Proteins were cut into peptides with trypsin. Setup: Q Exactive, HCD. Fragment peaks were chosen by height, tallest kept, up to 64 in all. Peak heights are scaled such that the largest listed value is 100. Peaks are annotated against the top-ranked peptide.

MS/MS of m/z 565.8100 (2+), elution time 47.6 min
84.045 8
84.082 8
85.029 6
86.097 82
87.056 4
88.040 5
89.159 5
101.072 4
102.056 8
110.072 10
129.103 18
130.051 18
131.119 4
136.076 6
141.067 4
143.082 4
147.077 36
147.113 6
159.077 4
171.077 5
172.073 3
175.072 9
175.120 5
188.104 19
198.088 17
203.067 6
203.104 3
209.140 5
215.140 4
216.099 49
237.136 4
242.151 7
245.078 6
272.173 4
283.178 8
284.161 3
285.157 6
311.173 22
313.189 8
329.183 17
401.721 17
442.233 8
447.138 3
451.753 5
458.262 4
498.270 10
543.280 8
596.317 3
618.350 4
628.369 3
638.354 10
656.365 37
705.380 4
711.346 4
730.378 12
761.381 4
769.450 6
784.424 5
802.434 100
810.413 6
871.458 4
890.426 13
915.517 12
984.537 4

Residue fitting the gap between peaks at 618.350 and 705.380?
Gap of 87.030 observed, consistent with residue mass 87.032 for serine (S).

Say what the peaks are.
{"y1 +Q": 147.08, "y5": 618.35, "y6 +S": 705.38, "y7 +P": 802.43, "y7^2+": 401.72, "y8 +L": 915.52, "y8^2+": 458.26, "b2 +NT": 216.10, "b3 +L": 329.18, "b8": 871.46, "b9 +I": 984.54, "y1-NH3": 130.05, "y2-H2O": 242.15, "y7-H2O": 784.42, "b2-H2O": 198.09, "b3-H2O": 311.17, "a1": 87.06, "a2": 188.10, "int TL": 215.14, "int PSK": 313.19, "int PSKE": 442.23, "int PSKET": 543.28, "int PSKETI": 656.37, "Imm-E-H2O": 84.05, "Imm-K-NH3": 84.08, "Imm-L/I": 86.10, "Imm-Q": 101.07, "Imm-E": 102.06}

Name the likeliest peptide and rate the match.
NTLPSKETIQ
P(correct): 0.99

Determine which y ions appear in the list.
y1, y5, y6, y7 and y8.

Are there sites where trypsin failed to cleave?
Total missed: 1 (after K6).